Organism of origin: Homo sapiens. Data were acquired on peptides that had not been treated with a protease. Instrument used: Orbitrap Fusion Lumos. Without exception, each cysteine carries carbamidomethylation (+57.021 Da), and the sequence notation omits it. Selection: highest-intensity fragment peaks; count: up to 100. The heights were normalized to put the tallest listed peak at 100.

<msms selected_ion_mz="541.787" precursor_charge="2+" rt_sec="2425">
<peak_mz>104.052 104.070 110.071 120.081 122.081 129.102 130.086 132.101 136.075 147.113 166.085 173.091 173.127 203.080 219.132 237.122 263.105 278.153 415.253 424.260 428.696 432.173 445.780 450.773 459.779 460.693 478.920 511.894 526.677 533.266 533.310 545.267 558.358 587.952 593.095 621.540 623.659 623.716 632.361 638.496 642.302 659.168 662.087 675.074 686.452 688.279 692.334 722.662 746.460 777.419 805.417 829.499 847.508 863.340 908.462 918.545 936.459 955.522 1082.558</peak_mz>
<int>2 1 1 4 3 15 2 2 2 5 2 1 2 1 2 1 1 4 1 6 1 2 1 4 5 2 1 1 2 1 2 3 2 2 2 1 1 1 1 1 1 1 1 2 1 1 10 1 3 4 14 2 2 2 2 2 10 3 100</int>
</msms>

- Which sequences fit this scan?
  RTSAEFLMK - 0.98

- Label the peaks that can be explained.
  imm. M (104.05), imm. F (120.08), y1-H2O+ (129.10), y1-NH3+ (130.09), y1+ (147.11), y2+ (278.15), b5+ (545.27), b6+ (692.33), a7+ (777.42), b7+ (805.42), a8+ (908.46), b8+ (936.46), parent+ (1082.56)

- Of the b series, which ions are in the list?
  b5, b6, b7 and b8.

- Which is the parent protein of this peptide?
  SHC SH2 domain-binding protein 1 (SHCBP1, Q8NEM2), residues 472 to 480.

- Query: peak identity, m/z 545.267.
  Ion b5+ is the peak at m/z 545.267: the first 5 residues (RTSAE), charge 1+.

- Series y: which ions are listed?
  y1 and y2.